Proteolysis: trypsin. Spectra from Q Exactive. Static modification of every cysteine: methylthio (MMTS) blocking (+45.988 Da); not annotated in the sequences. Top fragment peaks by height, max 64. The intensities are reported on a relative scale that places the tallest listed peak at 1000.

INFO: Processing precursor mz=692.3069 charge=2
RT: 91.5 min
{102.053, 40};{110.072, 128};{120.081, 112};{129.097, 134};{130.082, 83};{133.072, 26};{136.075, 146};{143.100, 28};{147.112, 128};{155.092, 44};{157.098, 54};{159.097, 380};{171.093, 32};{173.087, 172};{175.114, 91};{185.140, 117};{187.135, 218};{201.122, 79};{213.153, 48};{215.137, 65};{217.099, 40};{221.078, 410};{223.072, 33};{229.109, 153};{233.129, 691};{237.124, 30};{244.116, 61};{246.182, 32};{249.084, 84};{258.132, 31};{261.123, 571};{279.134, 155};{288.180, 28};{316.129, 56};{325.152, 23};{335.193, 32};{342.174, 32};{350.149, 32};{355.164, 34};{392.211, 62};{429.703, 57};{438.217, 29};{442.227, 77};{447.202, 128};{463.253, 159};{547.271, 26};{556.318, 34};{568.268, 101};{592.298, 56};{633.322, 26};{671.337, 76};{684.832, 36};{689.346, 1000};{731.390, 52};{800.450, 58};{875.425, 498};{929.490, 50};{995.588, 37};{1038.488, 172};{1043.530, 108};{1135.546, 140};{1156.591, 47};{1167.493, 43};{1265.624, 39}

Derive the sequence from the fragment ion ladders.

The precursor appears at m/z 692.3069 with charge 2+; its neutral mass is 1382.599 Da.

y series (read from the C-terminus; start 19.018, water plus a proton):
y1 147.112: +128.094 = K
y3 335.193: +188.081 = possibly G + M, or S + T (order not shown)
y4 392.211: +57.018 = G
y5 463.253: +71.042 = A
y6 592.298: +129.045 = E
y7 689.346: +97.048 = P
y8 875.425: +186.079 = W
y9 1038.488: +163.063 = Y
y10 1135.546: +97.058 = P
Intact peptide (MH+) less the final y ion: 248.06 = possibly C(+45.99) + V (order not shown)

That gives [248.06]PYWPEAG[188.081]K; these steps do not settle the rest.

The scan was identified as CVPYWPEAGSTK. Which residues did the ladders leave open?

C(+45.99)V weighs 248.065, for the gap of 248.06.
ST weighs 188.080, for the gap of 188.081.
Whole peptide: calculated 1382.600 Da, measured 1382.599.

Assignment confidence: near certain, 99%
Explained peaks:
  136.08 immonium Y
  147.11 y1
  221.08 a2
  335.19 y3
  355.16 internal-PEAG
  392.21 y4
  429.70 y8-NH3(2+)
  438.22 y8(2+)
  447.20 internal-PYW
  463.25 y5
  568.27 y10(2+)
  592.30 y6
  671.34 y7-H2O
  689.35 y7
  875.43 y8
  1038.49 y9
  1135.55 y10